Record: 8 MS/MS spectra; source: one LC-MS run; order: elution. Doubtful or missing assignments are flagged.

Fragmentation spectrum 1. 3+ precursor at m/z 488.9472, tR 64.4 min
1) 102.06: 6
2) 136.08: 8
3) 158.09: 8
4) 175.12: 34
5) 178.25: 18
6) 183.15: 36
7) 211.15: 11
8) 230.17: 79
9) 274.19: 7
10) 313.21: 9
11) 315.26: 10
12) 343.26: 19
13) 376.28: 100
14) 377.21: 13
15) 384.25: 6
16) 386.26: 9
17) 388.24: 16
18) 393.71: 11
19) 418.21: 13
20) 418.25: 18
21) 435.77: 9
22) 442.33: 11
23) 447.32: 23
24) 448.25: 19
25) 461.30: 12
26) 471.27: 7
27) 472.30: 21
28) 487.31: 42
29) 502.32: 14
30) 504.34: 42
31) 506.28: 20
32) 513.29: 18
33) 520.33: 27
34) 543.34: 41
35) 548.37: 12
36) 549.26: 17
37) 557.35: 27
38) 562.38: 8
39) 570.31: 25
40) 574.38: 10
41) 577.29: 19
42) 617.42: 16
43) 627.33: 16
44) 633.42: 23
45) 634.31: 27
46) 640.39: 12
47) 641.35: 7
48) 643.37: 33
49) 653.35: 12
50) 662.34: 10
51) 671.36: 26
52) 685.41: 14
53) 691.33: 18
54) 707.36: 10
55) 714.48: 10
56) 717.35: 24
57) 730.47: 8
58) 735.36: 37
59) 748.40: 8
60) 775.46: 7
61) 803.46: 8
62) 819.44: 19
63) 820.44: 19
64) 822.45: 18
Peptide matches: unidentified
Precursor neutral mass: 1463.820 Da

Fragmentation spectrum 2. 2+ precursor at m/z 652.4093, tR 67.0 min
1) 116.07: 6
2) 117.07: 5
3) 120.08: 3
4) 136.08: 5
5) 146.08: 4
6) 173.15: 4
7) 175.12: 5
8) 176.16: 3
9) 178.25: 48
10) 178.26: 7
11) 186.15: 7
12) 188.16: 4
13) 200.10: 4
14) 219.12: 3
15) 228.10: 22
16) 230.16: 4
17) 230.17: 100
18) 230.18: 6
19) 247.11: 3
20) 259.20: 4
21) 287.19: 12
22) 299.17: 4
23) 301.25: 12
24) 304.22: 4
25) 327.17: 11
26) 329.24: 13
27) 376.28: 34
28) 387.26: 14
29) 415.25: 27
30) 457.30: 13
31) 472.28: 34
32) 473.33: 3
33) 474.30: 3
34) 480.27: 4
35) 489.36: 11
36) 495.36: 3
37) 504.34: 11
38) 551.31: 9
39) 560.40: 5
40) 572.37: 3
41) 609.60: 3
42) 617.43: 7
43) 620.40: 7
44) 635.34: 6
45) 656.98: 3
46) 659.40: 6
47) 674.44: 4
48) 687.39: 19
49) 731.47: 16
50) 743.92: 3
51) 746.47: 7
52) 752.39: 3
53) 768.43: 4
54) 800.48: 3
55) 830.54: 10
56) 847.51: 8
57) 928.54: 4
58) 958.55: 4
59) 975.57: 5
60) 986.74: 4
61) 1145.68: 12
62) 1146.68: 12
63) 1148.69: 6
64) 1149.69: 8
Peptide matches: {"[TMT6plex]-VQTEIQK[TMT6plex]": 0.95}
Formula: C52[13C]8H104N12[15N]2O17
Protein: RQC domain-containing protein (Dhaf_3918, B8FSE5)
Precursor neutral mass: 1302.804 Da
Assignments:
1) 116.07: 6 = unassigned
2) 117.07: 5 = unassigned
3) 120.08: 3 = unassigned
4) 136.08: 5 = unassigned
5) 146.08: 4 = unassigned
6) 173.15: 4 = unassigned
7) 175.12: 5 = unassigned
8) 176.16: 3 = unassigned
9) 178.25: 48 = unassigned
10) 178.26: 7 = unassigned
11) 186.15: 7 = unassigned
12) 188.16: 4 = unassigned
13) 200.10: 4 = unassigned
14) 219.12: 3 = unassigned
15) 228.10: 22 = unassigned
16) 230.16: 4 = unassigned
17) 230.17: 100 = cleaved tag
18) 230.18: 6 = unassigned
19) 247.11: 3 = unassigned
20) 259.20: 4 = unassigned
21) 287.19: 12 = unassigned
22) 299.17: 4 = unassigned
23) 301.25: 12 = a1
24) 304.22: 4 = unassigned
25) 327.17: 11 = unassigned
26) 329.24: 13 = b1
27) 376.28: 34 = y1
28) 387.26: 14 = unassigned
29) 415.25: 27 = y5-H2O^2
30) 457.30: 13 = b2
31) 472.28: 34 = unassigned
32) 473.33: 3 = unassigned
33) 474.30: 3 = unassigned
34) 480.27: 4 = unassigned
35) 489.36: 11 = unassigned
36) 495.36: 3 = unassigned
37) 504.34: 11 = y2
38) 551.31: 9 = unassigned
39) 560.40: 5 = unassigned
40) 572.37: 3 = unassigned
41) 609.60: 3 = unassigned
42) 617.43: 7 = y3
43) 620.40: 7 = unassigned
44) 635.34: 6 = unassigned
45) 656.98: 3 = unassigned
46) 659.40: 6 = a4
47) 674.44: 4 = unassigned
48) 687.39: 19 = b4
49) 731.47: 16 = unassigned
50) 743.92: 3 = unassigned
51) 746.47: 7 = y4
52) 752.39: 3 = unassigned
53) 768.43: 4 = unassigned
54) 800.48: 3 = b5
55) 830.54: 10 = unassigned
56) 847.51: 8 = y5
57) 928.54: 4 = b6
58) 958.55: 4 = y6-NH3
59) 975.57: 5 = y6
60) 986.74: 4 = unassigned
61) 1145.68: 12 = unassigned
62) 1146.68: 12 = unassigned
63) 1148.69: 6 = unassigned
64) 1149.69: 8 = unassigned

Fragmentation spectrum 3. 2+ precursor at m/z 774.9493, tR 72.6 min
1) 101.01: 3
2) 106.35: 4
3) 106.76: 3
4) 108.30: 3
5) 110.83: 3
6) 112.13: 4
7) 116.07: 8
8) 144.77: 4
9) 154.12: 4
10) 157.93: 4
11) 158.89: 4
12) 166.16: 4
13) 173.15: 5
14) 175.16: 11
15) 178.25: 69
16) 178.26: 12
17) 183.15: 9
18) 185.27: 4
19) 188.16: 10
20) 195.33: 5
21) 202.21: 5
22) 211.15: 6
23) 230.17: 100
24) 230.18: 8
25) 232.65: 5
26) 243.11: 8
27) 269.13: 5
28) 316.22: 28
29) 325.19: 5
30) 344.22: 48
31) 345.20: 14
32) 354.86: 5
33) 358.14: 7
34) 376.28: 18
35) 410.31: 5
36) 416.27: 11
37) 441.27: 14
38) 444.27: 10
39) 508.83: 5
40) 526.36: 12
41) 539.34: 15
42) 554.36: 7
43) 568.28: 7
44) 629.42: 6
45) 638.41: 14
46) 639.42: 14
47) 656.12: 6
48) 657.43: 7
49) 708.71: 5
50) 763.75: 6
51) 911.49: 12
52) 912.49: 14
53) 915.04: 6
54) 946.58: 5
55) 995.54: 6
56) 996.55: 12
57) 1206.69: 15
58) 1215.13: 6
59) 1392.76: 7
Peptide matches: {"[TMT6plex]-NPINQDVYK[TMT6plex]": 0.80}
Precursor neutral mass: 1547.884 Da
Assignments:
1) 101.01: 3 = unassigned
2) 106.35: 4 = unassigned
3) 106.76: 3 = unassigned
4) 108.30: 3 = unassigned
5) 110.83: 3 = unassigned
6) 112.13: 4 = unassigned
7) 116.07: 8 = unassigned
8) 144.77: 4 = unassigned
9) 154.12: 4 = unassigned
10) 157.93: 4 = unassigned
11) 158.89: 4 = unassigned
12) 166.16: 4 = unassigned
13) 173.15: 5 = unassigned
14) 175.16: 11 = unassigned
15) 178.25: 69 = unassigned
16) 178.26: 12 = unassigned
17) 183.15: 9 = unassigned
18) 185.27: 4 = unassigned
19) 188.16: 10 = unassigned
20) 195.33: 5 = unassigned
21) 202.21: 5 = unassigned
22) 211.15: 6 = unassigned
23) 230.17: 100 = cleaved tag
24) 230.18: 8 = unassigned
25) 232.65: 5 = unassigned
26) 243.11: 8 = unassigned
27) 269.13: 5 = unassigned
28) 316.22: 28 = a1
29) 325.19: 5 = internal PIN
30) 344.22: 48 = b1
31) 345.20: 14 = unassigned
32) 354.86: 5 = unassigned
33) 358.14: 7 = internal NQD
34) 376.28: 18 = y1
35) 410.31: 5 = unassigned
36) 416.27: 11 = unassigned
37) 441.27: 14 = b2
38) 444.27: 10 = unassigned
39) 508.83: 5 = unassigned
40) 526.36: 12 = a3
41) 539.34: 15 = y2
42) 554.36: 7 = b3
43) 568.28: 7 = internal PINQD
44) 629.42: 6 = unassigned
45) 638.41: 14 = y3
46) 639.42: 14 = unassigned
47) 656.12: 6 = unassigned
48) 657.43: 7 = unassigned
49) 708.71: 5 = unassigned
50) 763.75: 6 = unassigned
51) 911.49: 12 = b6
52) 912.49: 14 = unassigned
53) 915.04: 6 = unassigned
54) 946.58: 5 = unassigned
55) 995.54: 6 = y6
56) 996.55: 12 = unassigned
57) 1206.69: 15 = unassigned
58) 1215.13: 6 = unassigned
59) 1392.76: 7 = unassigned

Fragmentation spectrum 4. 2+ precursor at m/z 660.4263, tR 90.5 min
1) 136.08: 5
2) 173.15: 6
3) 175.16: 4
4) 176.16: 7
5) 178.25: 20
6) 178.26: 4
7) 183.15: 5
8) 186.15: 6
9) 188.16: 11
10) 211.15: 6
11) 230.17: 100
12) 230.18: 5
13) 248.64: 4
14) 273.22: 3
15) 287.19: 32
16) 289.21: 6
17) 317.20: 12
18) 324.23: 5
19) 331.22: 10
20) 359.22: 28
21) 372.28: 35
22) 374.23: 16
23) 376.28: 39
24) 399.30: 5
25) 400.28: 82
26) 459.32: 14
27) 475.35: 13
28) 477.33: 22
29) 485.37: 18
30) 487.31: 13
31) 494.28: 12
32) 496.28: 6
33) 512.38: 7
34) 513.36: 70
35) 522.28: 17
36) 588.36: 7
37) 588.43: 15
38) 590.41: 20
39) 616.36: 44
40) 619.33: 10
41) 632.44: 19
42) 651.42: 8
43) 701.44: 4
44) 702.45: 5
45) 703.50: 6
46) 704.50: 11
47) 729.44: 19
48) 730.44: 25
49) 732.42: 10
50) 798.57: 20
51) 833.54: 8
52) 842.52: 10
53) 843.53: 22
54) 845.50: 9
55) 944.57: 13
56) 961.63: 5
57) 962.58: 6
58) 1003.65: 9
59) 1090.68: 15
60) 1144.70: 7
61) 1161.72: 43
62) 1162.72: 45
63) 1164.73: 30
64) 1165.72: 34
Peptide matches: {"[TMT6plex]-EYPILVK[TMT6plex]": 0.80}
Precursor neutral mass: 1318.838 Da
Assignments:
1) 136.08: 5 = immonium Y
2) 173.15: 6 = unassigned
3) 175.16: 4 = unassigned
4) 176.16: 7 = unassigned
5) 178.25: 20 = unassigned
6) 178.26: 4 = unassigned
7) 183.15: 5 = unassigned
8) 186.15: 6 = unassigned
9) 188.16: 11 = unassigned
10) 211.15: 6 = unassigned
11) 230.17: 100 = cleaved tag
12) 230.18: 5 = unassigned
13) 248.64: 4 = unassigned
14) 273.22: 3 = unassigned
15) 287.19: 32 = unassigned
16) 289.21: 6 = unassigned
17) 317.20: 12 = unassigned
18) 324.23: 5 = unassigned
19) 331.22: 10 = a1
20) 359.22: 28 = b1
21) 372.28: 35 = unassigned
22) 374.23: 16 = unassigned
23) 376.28: 39 = y1
24) 399.30: 5 = unassigned
25) 400.28: 82 = unassigned
26) 459.32: 14 = unassigned
27) 475.35: 13 = y2
28) 477.33: 22 = unassigned
29) 485.37: 18 = unassigned
30) 487.31: 13 = unassigned
31) 494.28: 12 = a2
32) 496.28: 6 = unassigned
33) 512.38: 7 = unassigned
34) 513.36: 70 = unassigned
35) 522.28: 17 = b2
36) 588.36: 7 = unassigned
37) 588.43: 15 = y3
38) 590.41: 20 = unassigned
39) 616.36: 44 = unassigned
40) 619.33: 10 = b3
41) 632.44: 19 = unassigned
42) 651.42: 8 = p-H2O^2
43) 701.44: 4 = unassigned
44) 702.45: 5 = unassigned
45) 703.50: 6 = unassigned
46) 704.50: 11 = unassigned
47) 729.44: 19 = unassigned
48) 730.44: 25 = unassigned
49) 732.42: 10 = b4
50) 798.57: 20 = y5
51) 833.54: 8 = unassigned
52) 842.52: 10 = unassigned
53) 843.53: 22 = unassigned
54) 845.50: 9 = b5
55) 944.57: 13 = b6
56) 961.63: 5 = y6
57) 962.58: 6 = unassigned
58) 1003.65: 9 = unassigned
59) 1090.68: 15 = unassigned
60) 1144.70: 7 = unassigned
61) 1161.72: 43 = unassigned
62) 1162.72: 45 = unassigned
63) 1164.73: 30 = unassigned
64) 1165.72: 34 = unassigned

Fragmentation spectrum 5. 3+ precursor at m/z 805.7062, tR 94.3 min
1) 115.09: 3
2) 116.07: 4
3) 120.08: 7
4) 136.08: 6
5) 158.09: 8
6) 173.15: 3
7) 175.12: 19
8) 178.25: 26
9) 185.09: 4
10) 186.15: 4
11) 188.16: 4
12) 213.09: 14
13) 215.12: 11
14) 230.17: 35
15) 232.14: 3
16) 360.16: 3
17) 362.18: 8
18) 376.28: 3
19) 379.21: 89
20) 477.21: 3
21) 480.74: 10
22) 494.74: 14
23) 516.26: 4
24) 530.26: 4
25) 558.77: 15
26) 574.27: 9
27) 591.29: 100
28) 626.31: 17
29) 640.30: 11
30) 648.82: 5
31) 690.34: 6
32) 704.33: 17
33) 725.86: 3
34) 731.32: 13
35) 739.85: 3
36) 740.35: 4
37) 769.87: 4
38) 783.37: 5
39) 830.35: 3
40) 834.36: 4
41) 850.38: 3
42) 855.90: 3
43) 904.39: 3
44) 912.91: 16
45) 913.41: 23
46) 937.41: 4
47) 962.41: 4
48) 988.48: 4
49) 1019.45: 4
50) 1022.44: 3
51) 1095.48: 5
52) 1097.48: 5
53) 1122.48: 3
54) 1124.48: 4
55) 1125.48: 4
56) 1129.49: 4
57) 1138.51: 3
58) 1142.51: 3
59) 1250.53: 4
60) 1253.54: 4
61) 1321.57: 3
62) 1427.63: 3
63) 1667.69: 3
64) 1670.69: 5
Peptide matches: no peptide assigned
Precursor neutral mass: 2414.097 Da

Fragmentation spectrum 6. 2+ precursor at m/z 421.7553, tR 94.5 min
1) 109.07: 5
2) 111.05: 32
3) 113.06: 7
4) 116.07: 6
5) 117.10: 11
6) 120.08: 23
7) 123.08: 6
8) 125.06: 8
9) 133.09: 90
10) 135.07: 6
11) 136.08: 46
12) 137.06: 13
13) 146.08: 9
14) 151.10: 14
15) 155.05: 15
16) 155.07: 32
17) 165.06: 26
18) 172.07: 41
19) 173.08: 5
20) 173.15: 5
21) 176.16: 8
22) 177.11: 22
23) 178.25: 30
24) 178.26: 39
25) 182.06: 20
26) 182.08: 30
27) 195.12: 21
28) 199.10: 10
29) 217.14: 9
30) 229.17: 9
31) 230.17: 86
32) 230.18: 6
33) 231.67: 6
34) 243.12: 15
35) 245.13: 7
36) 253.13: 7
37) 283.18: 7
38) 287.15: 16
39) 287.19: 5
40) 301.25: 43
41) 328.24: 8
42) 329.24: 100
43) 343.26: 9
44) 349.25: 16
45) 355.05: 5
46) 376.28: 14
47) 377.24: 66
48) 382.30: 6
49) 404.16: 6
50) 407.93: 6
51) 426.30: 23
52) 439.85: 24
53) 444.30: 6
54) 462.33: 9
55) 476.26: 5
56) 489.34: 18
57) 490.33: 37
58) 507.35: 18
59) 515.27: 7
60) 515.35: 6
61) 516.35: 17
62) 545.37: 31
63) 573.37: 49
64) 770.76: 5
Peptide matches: no reliable match
Precursor neutral mass: 841.496 Da

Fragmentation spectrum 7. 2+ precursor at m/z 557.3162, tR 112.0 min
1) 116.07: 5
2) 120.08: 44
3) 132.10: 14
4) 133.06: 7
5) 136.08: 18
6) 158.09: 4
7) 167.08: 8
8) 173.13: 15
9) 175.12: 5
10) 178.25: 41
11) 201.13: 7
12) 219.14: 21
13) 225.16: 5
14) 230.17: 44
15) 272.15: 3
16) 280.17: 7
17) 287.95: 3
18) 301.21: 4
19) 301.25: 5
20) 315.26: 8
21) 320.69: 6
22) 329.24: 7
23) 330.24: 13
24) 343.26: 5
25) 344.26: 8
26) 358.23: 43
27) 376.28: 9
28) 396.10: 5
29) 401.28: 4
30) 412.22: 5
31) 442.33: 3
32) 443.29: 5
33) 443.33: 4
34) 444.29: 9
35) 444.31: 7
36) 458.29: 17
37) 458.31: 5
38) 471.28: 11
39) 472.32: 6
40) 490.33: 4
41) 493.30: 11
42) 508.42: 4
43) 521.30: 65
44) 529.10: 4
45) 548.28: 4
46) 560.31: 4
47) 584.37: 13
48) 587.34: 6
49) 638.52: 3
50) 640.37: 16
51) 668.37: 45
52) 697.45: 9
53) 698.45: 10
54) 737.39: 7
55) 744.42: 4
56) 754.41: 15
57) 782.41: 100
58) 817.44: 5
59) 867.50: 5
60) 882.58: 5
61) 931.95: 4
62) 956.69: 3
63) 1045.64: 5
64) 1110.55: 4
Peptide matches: {"[TMT6plex]-QYFNISL": 0.60}
Precursor neutral mass: 1112.618 Da
Assignments:
1) 116.07: 5 = unassigned
2) 120.08: 44 = immonium F
3) 132.10: 14 = y1
4) 133.06: 7 = unassigned
5) 136.08: 18 = immonium Y
6) 158.09: 4 = unassigned
7) 167.08: 8 = unassigned
8) 173.13: 15 = unassigned
9) 175.12: 5 = unassigned
10) 178.25: 41 = unassigned
11) 201.13: 7 = y2-H2O
12) 219.14: 21 = y2
13) 225.16: 5 = unassigned
14) 230.17: 44 = cleaved tag
15) 272.15: 3 = unassigned
16) 280.17: 7 = unassigned
17) 287.95: 3 = unassigned
18) 301.21: 4 = unassigned
19) 301.25: 5 = unassigned
20) 315.26: 8 = unassigned
21) 320.69: 6 = unassigned
22) 329.24: 7 = unassigned
23) 330.24: 13 = a1
24) 343.26: 5 = unassigned
25) 344.26: 8 = unassigned
26) 358.23: 43 = b1
27) 376.28: 9 = unassigned
28) 396.10: 5 = unassigned
29) 401.28: 4 = unassigned
30) 412.22: 5 = unassigned
31) 442.33: 3 = unassigned
32) 443.29: 5 = unassigned
33) 443.33: 4 = unassigned
34) 444.29: 9 = unassigned
35) 444.31: 7 = unassigned
36) 458.29: 17 = unassigned
37) 458.31: 5 = unassigned
38) 471.28: 11 = unassigned
39) 472.32: 6 = unassigned
40) 490.33: 4 = unassigned
41) 493.30: 11 = a2
42) 508.42: 4 = unassigned
43) 521.30: 65 = b2
44) 529.10: 4 = unassigned
45) 548.28: 4 = unassigned
46) 560.31: 4 = unassigned
47) 584.37: 13 = unassigned
48) 587.34: 6 = unassigned
49) 638.52: 3 = unassigned
50) 640.37: 16 = a3
51) 668.37: 45 = b3
52) 697.45: 9 = unassigned
53) 698.45: 10 = unassigned
54) 737.39: 7 = unassigned
55) 744.42: 4 = unassigned
56) 754.41: 15 = a4
57) 782.41: 100 = b4
58) 817.44: 5 = unassigned
59) 867.50: 5 = unassigned
60) 882.58: 5 = unassigned
61) 931.95: 4 = unassigned
62) 956.69: 3 = unassigned
63) 1045.64: 5 = unassigned
64) 1110.55: 4 = unassigned

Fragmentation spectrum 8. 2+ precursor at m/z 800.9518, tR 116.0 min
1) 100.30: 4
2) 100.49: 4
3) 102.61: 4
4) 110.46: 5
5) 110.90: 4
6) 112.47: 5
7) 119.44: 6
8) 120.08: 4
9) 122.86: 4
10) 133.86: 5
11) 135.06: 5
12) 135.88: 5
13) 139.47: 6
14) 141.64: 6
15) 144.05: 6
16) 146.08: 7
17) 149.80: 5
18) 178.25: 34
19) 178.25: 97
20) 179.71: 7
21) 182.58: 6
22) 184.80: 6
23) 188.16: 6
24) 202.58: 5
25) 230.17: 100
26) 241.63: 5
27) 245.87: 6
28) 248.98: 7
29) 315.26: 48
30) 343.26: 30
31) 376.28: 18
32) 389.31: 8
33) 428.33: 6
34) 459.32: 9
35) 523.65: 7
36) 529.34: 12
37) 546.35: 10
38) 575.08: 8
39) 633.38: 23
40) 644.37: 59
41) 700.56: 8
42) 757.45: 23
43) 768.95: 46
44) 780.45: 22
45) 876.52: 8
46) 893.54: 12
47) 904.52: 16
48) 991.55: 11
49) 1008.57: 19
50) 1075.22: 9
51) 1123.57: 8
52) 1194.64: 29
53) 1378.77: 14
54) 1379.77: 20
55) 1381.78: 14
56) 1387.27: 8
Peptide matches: {"[TMT6plex]-IWDIFSSM[Oxidation]K[TMT6plex]": 0.90}
Formula: C69[13C]8H119N13[15N]2O19S
Protein: ResB family protein (Dhaf_3358, B8G2M6)
Precursor neutral mass: 1599.889 Da
Assignments:
1) 100.30: 4 = unassigned
2) 100.49: 4 = unassigned
3) 102.61: 4 = unassigned
4) 110.46: 5 = unassigned
5) 110.90: 4 = unassigned
6) 112.47: 5 = unassigned
7) 119.44: 6 = unassigned
8) 120.08: 4 = immonium F
9) 122.86: 4 = unassigned
10) 133.86: 5 = unassigned
11) 135.06: 5 = unassigned
12) 135.88: 5 = unassigned
13) 139.47: 6 = unassigned
14) 141.64: 6 = unassigned
15) 144.05: 6 = unassigned
16) 146.08: 7 = unassigned
17) 149.80: 5 = unassigned
18) 178.25: 34 = unassigned
19) 178.25: 97 = unassigned
20) 179.71: 7 = unassigned
21) 182.58: 6 = unassigned
22) 184.80: 6 = unassigned
23) 188.16: 6 = unassigned
24) 202.58: 5 = unassigned
25) 230.17: 100 = cleaved tag
26) 241.63: 5 = unassigned
27) 245.87: 6 = unassigned
28) 248.98: 7 = unassigned
29) 315.26: 48 = a1
30) 343.26: 30 = b1
31) 376.28: 18 = y1
32) 389.31: 8 = unassigned
33) 428.33: 6 = unassigned
34) 459.32: 9 = y2-CH4SO
35) 523.65: 7 = unassigned
36) 529.34: 12 = b2
37) 546.35: 10 = y3-CH4SO
38) 575.08: 8 = unassigned
39) 633.38: 23 = y4-CH4SO
40) 644.37: 59 = b3
41) 700.56: 8 = unassigned
42) 757.45: 23 = b4
43) 768.95: 46 = p-CH4SO^2
44) 780.45: 22 = y5-CH4SO
45) 876.52: 8 = a5
46) 893.54: 12 = y6-CH4SO
47) 904.52: 16 = b5
48) 991.55: 11 = b6
49) 1008.57: 19 = y7-CH4SO
50) 1075.22: 9 = unassigned
51) 1123.57: 8 = unassigned
52) 1194.64: 29 = y8-CH4SO
53) 1378.77: 14 = unassigned
54) 1379.77: 20 = unassigned
55) 1381.78: 14 = unassigned
56) 1387.27: 8 = unassigned

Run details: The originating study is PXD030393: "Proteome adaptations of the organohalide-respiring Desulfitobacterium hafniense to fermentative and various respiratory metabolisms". Taxonomy: Desulfitobacterium hafniense DCB-2. Desulfitobacterium hafniense strain DCB-2 was grown in six conditions (pyruvate fermentation and five respiratory combinations of electron donors: pyruvate, lactate, H2; and acceptors: fumarate, the organohalide 3-chloro-4-hydroxyphenylacetate) to identify proteins linked to each energy metabolism. Triplicate cultures (18 samples) were split over two TMT10plex sets with a pooled bridge channel, each set fractionated into 12 OFF-Gel fractions. Experimental condition: strain: DCB-2; material: cells; extract: OFF-Gel peptide fraction; fraction: 06. Proteolysis: trypsin. Mass spectrometer: Orbitrap Fusion Lumos. Fragmentation method: HCD.